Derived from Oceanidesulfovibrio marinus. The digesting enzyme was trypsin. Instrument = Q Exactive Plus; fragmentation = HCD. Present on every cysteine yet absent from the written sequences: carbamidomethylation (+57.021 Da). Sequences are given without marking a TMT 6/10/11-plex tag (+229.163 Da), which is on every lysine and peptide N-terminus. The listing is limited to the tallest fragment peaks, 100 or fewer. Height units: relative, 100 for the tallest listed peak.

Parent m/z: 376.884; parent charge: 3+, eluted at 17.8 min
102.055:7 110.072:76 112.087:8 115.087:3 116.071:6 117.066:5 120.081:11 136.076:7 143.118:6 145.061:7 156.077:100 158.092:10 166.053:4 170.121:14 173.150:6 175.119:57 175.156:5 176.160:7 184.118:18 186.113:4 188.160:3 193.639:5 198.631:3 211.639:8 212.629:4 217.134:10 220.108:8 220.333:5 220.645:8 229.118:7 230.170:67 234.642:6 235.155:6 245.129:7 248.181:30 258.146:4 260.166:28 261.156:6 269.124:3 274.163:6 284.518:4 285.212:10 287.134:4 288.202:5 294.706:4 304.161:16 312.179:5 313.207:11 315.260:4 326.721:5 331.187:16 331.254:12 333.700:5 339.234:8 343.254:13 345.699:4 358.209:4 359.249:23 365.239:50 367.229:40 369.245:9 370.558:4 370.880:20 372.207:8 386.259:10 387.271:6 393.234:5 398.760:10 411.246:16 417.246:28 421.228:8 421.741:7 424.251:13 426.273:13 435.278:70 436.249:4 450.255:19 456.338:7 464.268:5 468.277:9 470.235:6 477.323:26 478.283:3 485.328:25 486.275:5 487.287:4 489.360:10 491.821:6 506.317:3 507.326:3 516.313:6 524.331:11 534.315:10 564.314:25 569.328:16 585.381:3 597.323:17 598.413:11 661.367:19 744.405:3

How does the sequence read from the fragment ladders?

Precursor m/z 376.884 at 3+ works out to 1127.630 Da neutral mass.

y series read C-terminus first; origin at water plus a proton (19.018):
y1 175.119: +156.101 = R
y2 304.161: +129.042 = E
y3 417.246: +113.085 = L/I
y4 564.314: +147.068 = F
y5 661.367: +97.053 = P
Remainder from the last y ion to MH+: 467.27 = maybe H + T, after taking off the terminal +229.16; order not shown

Series: b; read from: N-terminus; start: a proton (1.007):
b1 367.229: +366.222 = H with the terminal +229.16
b2 468.277: +101.048 = T

The peptide HTPFIER is the match, with a theoretical mass of 1127.629 Da. Note that the steps do not separate L from I.

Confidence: high
Peaks accounted for: imm(E) (102.055), imm(H) (110.072), imm(R-17) (112.087), imm(F) (120.081), y1-17 (158.092), y1 (175.119), b1^2+ (184.118), whole tag (230.170), b2^2+ (234.642), b3-18^2+ (274.163), y2-17 (287.134), y2 (304.161), y5^2+ (331.187), a1 (339.234), b1 (367.229), p-18^3+ (370.880), y3 (417.246), b2 (468.277), y4 (564.314), y5 (661.367), y6-18 (744.405)